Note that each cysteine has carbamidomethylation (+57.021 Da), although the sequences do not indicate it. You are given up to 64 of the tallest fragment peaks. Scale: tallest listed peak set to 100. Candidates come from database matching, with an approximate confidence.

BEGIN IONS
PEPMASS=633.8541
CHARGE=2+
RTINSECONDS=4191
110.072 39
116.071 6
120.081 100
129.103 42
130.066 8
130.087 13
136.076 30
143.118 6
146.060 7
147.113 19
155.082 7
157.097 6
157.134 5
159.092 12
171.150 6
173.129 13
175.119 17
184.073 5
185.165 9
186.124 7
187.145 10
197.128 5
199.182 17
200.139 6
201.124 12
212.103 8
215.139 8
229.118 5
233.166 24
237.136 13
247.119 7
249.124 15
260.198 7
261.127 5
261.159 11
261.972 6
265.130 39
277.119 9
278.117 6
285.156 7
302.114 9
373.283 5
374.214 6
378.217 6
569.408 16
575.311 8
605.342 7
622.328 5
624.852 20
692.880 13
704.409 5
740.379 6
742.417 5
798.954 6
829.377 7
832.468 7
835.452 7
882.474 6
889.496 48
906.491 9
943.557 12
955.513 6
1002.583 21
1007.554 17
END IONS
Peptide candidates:
1. [Formyl]-VHIGQVIMSVR | moderate
Neutral mass: 1265.694 Da
Peak assignments:
y1 175.119
y5 605.342
y6 704.409
y7 832.468
y8 889.496
y9 1002.583
b2 265.130
b3 378.217
b8 906.491
b2-H2O 247.119
a2 237.136
p-H2O²⁺ 624.852
int(GQV) 285.156
imm H 110.072

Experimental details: Species: Danio rerio. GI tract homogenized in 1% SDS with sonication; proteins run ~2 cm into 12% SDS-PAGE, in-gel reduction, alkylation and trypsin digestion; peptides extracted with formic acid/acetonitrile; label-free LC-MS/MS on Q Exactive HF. Sample conditions: material: gastrointestinal tract. The proteins had been digested by trypsin. Fragmentation by HCD; spectra measured on Q Exactive HF.